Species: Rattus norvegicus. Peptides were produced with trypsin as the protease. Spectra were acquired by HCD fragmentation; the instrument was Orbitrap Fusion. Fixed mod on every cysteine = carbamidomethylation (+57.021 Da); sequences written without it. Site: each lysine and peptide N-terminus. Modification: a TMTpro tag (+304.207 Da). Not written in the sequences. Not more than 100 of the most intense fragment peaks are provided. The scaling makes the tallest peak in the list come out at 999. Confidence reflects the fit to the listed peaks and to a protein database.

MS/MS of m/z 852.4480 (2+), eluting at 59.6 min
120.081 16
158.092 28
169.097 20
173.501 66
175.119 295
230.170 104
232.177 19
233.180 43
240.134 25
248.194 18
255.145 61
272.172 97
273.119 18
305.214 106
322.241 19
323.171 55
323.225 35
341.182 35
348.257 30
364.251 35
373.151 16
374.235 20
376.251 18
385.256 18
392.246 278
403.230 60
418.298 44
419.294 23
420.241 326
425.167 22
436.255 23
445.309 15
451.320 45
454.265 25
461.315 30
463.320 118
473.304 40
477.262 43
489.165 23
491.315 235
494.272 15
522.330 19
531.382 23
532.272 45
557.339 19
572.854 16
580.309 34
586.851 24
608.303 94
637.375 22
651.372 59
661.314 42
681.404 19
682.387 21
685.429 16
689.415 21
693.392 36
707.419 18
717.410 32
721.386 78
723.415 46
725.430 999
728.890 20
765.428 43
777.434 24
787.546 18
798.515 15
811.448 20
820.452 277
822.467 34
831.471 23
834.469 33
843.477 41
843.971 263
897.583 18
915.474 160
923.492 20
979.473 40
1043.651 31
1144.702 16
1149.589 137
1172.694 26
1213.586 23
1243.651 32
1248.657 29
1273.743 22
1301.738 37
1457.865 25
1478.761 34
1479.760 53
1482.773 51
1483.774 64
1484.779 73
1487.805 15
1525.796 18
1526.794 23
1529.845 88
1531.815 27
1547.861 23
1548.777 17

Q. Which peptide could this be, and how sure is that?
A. {"SVPEM(ox)DPAATIPR": "99%"}

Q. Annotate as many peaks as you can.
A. 725.430 = y7; 175.119 = y1; 392.246 = b1; 820.452 = precursor-CH4SO++; 491.315 = b2; 915.474 = b6-CH4SO; 1149.589 = y11-CH4SO; 463.320 = a2; 305.214 = tag ion; 272.172 = y2; 255.145 = y2-NH3; 473.304 = b2-H2O; 979.473 = b6; 341.182 = int(PAAT); 364.251 = a1; 717.410 = b4; 1248.657 = y12-CH4SO; 158.092 = y1-NH3; 240.134 = int(PAA); 454.265 = int(PAATI); 489.165 = int(PEM(ox)D); 1213.586 = y11; 689.415 = a4; 923.492 = y9-CH4SO; 557.339 = y5; 707.419 = y7-H2O; 385.256 = y3